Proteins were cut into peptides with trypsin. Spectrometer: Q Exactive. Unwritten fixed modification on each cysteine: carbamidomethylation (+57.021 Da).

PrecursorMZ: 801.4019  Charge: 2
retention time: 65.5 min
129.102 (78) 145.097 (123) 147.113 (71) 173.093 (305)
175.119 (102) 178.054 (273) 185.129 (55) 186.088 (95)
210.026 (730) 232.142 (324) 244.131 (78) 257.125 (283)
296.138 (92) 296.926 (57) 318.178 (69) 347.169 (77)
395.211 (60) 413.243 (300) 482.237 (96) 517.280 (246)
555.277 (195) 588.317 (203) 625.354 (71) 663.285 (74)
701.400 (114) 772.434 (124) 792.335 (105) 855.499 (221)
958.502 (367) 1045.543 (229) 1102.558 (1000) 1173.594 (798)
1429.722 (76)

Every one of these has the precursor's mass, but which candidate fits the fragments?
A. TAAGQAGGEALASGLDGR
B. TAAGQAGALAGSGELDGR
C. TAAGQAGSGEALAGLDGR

C, which is TAAGQAGSGEALAGLDGR. In terms of matched b and y ions, the counts are 10 for A, 9 for B and 14 for C.

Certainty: 90%
Peak assignments: 1102.56 = y12, 1173.59 = y13, 958.50 = y10, 232.14 = y2, 173.09 = b2, 257.13 = int AGQ, 517.28 = y5, 1045.54 = y11, 588.32 = y6, 772.43 = y8, 145.10 = a2, 701.40 = y7, 175.12 = y1, 482.24 = b6-H2O, 186.09 = int GQ, 244.13 = b3, 347.17 = y3, 1429.72 = y16, 185.13 = int AL